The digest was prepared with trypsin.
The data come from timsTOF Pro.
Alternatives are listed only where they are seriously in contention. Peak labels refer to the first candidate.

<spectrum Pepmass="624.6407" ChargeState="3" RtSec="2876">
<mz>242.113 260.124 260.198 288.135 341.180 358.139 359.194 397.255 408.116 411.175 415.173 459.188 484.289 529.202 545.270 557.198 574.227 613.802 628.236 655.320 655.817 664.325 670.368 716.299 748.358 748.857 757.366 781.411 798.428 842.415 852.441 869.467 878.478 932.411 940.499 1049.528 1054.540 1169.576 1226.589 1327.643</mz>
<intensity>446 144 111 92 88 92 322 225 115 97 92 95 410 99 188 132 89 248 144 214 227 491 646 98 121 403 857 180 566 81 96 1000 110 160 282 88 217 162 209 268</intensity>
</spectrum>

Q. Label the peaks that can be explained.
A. 260.198 is y2+ +LK | 397.255 is y3+ +H | 484.289 is y4+ +S | 670.368 is y5+ +W | 798.428 is y6+ +Q | 869.467 is y7+ +A | 940.499 is y8+ +A | 1054.540 is y9+ +N | 1169.576 is y10+ +D | 1226.589 is y11+ +G | 613.802 is y11++ | 1327.643 is y12+ +T | 664.325 is y12++ | 757.366 is y13++ +W | 842.415 is y15++ +AV | 260.124 is b3+ +TSA | 359.194 is b4+ +V | 545.270 is b5+ +W | 932.411 is b9+ | 781.411 is y6-NH3+ | 852.441 is y7-NH3+ | 655.320 is y12-H2O++ | 655.817 is y12-NH3++ | 748.358 is y13-H2O++ | 748.857 is y13-NH3++ | 242.113 is b3-H2O+ | 341.180 is b4-H2O+ | 288.135 is int(WT) | 358.139 is int(GDNA)

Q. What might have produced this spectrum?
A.
- TSAVWTGDNAAQWSHLK, probability 0.99

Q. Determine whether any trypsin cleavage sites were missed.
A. None were missed.